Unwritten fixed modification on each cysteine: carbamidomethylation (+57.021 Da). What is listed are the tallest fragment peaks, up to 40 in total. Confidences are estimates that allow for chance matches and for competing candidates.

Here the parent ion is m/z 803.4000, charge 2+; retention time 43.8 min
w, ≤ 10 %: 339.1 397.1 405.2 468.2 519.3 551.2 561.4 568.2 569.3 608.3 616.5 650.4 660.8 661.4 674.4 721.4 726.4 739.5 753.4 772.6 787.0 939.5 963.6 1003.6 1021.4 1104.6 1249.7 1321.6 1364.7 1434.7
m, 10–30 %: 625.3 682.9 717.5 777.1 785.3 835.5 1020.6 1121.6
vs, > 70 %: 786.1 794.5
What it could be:
* QIDGATGQNAMNHIK[Label:13C(6)15N(2)]: 0.99
Formula: C59[13C]6H108N20[15N]2O23S | Calculated monoisotopic mass: 1604.7820 Da | Precursor error: +2.1 ppm | Bonds covered: 12 of 14
Ion assignments: 339.1: b3-H2O, 397.1: b4-NH3, 405.2: y3, 468.2: b5-NH3, 519.3: y4, 561.4: y10++, 568.2: b6-H2O, 569.3: b6-NH3, 616.5: y12-H2O++, 625.3: b7-H2O or y12++, 650.4: y5, 682.9: y13++, 717.5: b14-H2O++, 721.4: y6, 726.4: b14++, 739.5: y14++, 753.4: b8-H2O, 794.5: p-H2O++, 835.5: y7, 939.5: b10-NH3, 963.6: y8, 1003.6: y9-NH3, 1020.6: y9, 1021.4: y9 isotope, 1104.6: y10-NH3, 1121.6: y10, 1249.7: y12, 1321.6: b13-NH3, 1364.7: y13, 1434.7: b14-NH3

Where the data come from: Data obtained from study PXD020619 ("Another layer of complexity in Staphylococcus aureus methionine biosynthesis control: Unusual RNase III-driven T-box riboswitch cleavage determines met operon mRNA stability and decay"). Source species: Staphylococcus aureus subsp. aureus str. Newman. Peptides were produced with trypsin as the protease. Fragmentation = CID. Low-resolution MS/MS; allow 0.5 m/z on fragment masses.